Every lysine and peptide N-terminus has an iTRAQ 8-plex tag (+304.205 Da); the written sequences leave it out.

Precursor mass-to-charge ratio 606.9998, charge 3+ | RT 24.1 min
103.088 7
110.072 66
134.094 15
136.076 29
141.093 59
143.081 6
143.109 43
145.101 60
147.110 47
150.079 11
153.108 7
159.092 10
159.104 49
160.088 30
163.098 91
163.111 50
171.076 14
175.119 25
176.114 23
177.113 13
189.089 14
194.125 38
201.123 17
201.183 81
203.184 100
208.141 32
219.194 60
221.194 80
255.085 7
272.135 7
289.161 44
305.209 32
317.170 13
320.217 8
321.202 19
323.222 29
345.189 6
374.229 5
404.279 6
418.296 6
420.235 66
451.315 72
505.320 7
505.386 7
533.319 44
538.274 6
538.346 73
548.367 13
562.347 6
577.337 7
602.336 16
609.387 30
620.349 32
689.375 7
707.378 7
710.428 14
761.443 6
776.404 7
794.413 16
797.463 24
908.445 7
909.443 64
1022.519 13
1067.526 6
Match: DLSSSDLSTASK
ID confidence: 0.99
Other possibilities: nothing close
Modifications: only the fixed ones
Molecular formula: C62[13C]14H131N19[15N]2O29
Explained intensity: 29%
Bonds covered: 11 of 11
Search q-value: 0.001
Order taken from the database: none
Assignments: y1 = 451.315, y2 = 538.346, y3 = 609.387, y4 = 710.428, y5 = 797.463, b1 = 420.235, b2 = 533.319, b3 = 620.349, b4 = 707.378, b5 = 794.413, b6 = 909.443, b7 = 1022.519, b3-H2O = 602.336, b4-H2O = 689.375, b5-H2O = 776.404, a2 = 505.320, cleaved tag = 305.209

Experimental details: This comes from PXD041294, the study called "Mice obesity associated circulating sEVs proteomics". Conditions of this sample: organism: Mus musculus; strain: C57BL/6; material: circulating small extracellular vesicles from blood; extract: ultracentrifugation-purified small extracellular vesicles, tryptic peptides; diet: control diet and high fat diet samples mixed (iTRAQ). The peptides result from digestion with trypsin. The spectra were recorded on Q Exactive.